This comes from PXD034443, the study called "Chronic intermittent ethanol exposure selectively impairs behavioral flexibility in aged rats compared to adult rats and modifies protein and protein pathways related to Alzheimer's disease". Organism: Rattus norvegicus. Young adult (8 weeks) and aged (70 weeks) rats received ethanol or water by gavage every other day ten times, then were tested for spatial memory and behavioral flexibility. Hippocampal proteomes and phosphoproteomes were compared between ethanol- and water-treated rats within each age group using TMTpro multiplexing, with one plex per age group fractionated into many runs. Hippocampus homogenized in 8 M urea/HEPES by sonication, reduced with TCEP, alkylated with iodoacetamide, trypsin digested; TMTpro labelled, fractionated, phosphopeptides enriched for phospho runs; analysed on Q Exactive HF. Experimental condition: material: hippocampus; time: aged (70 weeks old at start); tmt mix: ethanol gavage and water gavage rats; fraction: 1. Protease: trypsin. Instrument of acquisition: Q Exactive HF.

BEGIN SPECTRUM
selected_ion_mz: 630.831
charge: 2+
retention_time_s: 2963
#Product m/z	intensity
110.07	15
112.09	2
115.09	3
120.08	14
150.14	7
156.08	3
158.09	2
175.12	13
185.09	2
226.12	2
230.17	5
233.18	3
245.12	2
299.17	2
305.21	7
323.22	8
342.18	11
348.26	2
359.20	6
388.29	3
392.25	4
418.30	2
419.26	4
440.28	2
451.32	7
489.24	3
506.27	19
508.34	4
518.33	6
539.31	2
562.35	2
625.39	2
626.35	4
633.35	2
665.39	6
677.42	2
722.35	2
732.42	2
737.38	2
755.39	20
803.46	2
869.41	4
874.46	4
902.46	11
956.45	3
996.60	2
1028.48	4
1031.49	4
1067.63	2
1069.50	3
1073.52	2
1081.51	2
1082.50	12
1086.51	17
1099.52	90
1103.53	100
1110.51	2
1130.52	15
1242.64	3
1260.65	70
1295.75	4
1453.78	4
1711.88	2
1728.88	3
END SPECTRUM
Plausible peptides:
1) [TMTpro]-SFSEFPSR 99%
PTMs: a TMTpro tag on the N-terminus; Elemental formula: C51[13C]7H86N12[15N]2O17; Bonds covered: 6 of 7; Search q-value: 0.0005; Order not shown by the fragments: P6-S7
Annotated peaks:
immonium R-NH3: 112.09
immonium F: 120.08
y1-NH3: 158.09
y1: 175.12
y2-NH3: 245.12
cleaved tag: 305.21
y3-NH3: 342.18
y3: 359.20
b1: 392.25
y4-NH3: 489.24
y4: 506.27
b2: 539.31
b3: 626.35
y6: 722.35
b4-H2O: 737.38
b4: 755.39
y7: 869.41
a5: 874.46
b5: 902.46
prec: 1260.65